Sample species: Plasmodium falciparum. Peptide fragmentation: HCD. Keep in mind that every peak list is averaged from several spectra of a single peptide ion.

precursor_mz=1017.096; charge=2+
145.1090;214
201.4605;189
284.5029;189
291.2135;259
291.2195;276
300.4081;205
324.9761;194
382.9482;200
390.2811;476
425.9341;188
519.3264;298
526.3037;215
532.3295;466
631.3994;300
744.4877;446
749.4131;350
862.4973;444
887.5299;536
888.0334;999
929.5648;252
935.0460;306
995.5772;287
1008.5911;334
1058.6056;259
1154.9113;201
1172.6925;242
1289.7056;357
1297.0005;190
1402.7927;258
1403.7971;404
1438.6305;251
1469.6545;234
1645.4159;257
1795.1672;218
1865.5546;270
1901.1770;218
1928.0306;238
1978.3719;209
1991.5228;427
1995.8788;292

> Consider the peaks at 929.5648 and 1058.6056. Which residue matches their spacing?
A gap of 129.0408 fits glutamate (E), residue mass 129.0426.

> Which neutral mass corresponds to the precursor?
With 1.00728 as the proton mass, (m/z − 1.00728) × 2 = 2032.177 Da.

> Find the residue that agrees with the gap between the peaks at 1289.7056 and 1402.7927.
With a residue mass of 113.0841, leucine or isoleucine (L/I) matches the gap of 113.0871.

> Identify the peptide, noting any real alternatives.
1. (itraq4)-DK(itraq4)VIGQEIITEEVK(itraq4) (very strong, 99%)

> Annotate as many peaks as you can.
cleaved tag at 145.11, y1 at 291.21, y2 at 390.28, y3 at 519.33, b2 at 532.33, b3 at 631.40, b4 at 744.49, y5 at 749.41, y6 at 862.50, y13(2+) at 887.53, y13(2+) 13C at 888.03, b6 at 929.56, precursor-NH3(2+) at 1008.59, b7 at 1058.61, y10 at 1289.71, y11 at 1402.79, y11 13C at 1403.80

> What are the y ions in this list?
y1, y2, y3, y5, y6, y10, y11 and y13.

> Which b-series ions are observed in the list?
b2, b3, b4, b6 and b7.

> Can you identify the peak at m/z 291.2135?
The peak at m/z 291.2135 comes from y1, that is, the last residue (K), charge 1+.